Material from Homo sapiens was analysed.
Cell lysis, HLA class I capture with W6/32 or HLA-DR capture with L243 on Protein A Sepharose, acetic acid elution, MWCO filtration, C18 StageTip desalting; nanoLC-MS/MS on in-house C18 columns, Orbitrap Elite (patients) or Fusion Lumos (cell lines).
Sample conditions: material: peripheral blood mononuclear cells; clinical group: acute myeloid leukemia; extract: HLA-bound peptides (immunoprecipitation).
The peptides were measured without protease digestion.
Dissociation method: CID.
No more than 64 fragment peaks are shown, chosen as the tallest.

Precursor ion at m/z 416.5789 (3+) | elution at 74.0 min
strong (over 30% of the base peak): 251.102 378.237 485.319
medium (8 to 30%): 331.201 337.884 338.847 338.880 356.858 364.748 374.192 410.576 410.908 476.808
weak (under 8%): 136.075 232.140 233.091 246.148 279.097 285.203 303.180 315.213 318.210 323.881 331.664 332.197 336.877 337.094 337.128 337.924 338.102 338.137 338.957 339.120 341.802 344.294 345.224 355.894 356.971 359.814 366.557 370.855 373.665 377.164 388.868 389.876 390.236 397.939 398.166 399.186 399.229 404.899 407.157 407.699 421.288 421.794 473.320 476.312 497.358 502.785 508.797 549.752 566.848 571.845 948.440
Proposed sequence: DYQLVRKLGR
ID confidence: 99%
Modifications: none; Molecular formula: C55H94N18O15; Error: +0.2 ppm; Matched intensity: 58%; Backbone bonds with an ion: 8 of 9; Neutral mass: 1246.715 Da
Matched peaks: y(2) at 232.140 | y(3) at 345.224 | y(4) at 473.320 | y(5)++ at 315.213 | y(6)++ at 364.748 | y(7)++ at 421.288 | y(8)++ at 485.319 | y(8)+++ at 323.881 | y(9)++ at 566.848 | y(9)+++ at 378.237 | b(2) at 279.097 | b(3) at 407.157 | b(8)++ at 508.797 | y(8)-NH3++ at 476.808 | a(2) at 251.102 | precursor-H2O+++ at 410.576 | precursor-NH3+++ at 410.908 | int. RK at 285.203 | int. LVRK at 497.358 | imm(Y) at 136.075